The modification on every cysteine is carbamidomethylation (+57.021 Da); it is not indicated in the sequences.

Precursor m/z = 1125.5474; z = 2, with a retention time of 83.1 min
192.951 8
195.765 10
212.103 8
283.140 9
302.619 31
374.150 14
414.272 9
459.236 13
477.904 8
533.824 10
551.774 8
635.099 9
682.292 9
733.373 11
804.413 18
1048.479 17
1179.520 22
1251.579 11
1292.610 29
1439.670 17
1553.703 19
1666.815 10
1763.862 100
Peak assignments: b4 374.150, y7 733.373, y8 804.413, y10 1048.479, y11 1179.520, y12 1292.610, y13 1439.670, y14 1553.703, y15 1666.815, y16 1763.862
Match: GVGCIPINFLMEDAATAEVSR, near certain, 99%
PTMs: only the fixed ones; Calculated monoisotopic mass: 2249.0820 Da; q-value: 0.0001; Source protein: Malate synthase (ASPBRDRAFT_46355, A0A1L9UBU2); Protein's organism: Aspergillus brasiliensis

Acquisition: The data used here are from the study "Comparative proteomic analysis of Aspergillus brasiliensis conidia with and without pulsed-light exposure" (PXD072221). In terms of species, the sample is from Aspergillus brasiliensis CBS 101740. Experimental condition: strain: CBS 101740; material: conidia; treatment: untreated control; dose: 0 J/cm2. The sample was digested using trypsin. The mass spectrometer used for acquisition was Q Exactive HF.